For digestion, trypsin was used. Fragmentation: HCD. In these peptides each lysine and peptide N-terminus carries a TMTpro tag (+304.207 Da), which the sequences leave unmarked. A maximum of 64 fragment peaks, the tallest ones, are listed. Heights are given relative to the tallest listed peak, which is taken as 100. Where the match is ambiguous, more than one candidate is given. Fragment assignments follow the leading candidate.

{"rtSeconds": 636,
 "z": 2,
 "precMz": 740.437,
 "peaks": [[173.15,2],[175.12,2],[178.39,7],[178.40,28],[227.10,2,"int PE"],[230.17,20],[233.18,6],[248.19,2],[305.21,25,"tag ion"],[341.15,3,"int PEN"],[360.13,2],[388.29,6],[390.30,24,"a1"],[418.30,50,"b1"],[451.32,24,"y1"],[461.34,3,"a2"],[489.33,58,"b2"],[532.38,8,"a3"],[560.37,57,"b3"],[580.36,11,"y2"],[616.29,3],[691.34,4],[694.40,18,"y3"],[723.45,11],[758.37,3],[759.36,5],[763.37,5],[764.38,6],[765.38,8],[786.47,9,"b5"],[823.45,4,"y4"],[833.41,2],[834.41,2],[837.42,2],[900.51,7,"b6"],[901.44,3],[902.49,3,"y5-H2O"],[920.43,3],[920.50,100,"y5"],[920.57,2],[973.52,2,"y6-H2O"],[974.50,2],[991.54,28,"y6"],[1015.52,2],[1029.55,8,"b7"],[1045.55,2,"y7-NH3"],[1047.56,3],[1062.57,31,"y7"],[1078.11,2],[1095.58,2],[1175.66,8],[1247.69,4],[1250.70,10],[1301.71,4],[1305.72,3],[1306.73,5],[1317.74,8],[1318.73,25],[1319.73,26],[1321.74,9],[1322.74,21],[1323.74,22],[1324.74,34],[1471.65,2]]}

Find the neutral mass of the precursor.
Subtract 1.00728 from the m/z and multiply the result by 2: 1478.859 Da.

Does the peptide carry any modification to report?
No, none.

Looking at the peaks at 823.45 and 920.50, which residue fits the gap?
They sit 97.05 apart, and that matches proline (P) (residue mass 97.05).

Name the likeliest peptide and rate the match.
LAAPENEK
Confidence: 0.90